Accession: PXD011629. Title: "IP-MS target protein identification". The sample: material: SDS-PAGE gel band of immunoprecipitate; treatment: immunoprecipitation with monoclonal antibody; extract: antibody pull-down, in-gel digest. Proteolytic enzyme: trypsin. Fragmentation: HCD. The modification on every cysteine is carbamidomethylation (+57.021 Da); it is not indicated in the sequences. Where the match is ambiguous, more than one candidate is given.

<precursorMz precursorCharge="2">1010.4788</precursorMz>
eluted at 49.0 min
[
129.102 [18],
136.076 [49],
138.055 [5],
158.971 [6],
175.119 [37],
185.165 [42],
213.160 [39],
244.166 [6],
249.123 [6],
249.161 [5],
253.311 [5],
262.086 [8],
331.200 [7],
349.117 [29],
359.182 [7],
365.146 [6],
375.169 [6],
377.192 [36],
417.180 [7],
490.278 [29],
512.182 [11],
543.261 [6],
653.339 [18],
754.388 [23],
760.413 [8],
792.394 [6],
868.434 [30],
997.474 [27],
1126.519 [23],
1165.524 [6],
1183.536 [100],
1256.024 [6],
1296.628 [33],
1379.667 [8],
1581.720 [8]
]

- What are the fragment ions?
  y1	175.12
y2	377.19
y3	490.28
y4	653.34
y5	754.39
y6	868.43
y7	997.47
y8	1126.52
y9	1183.54
y10	1296.63
b2	213.16
y2-18	359.18
y9-18	1165.52
y11-64	1379.67
a2	185.17
internal-NM(+15.99)	262.09
internal-SNM(+15.99)	349.12
internal-YSN	365.15
internal-NM(+15.99)L	375.17
internal-YSNM(+15.99)	512.18
imm(Y)	136.08

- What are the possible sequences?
  VLYSNM(+15.99)LGEENTYLW(+15.99)R, 0.90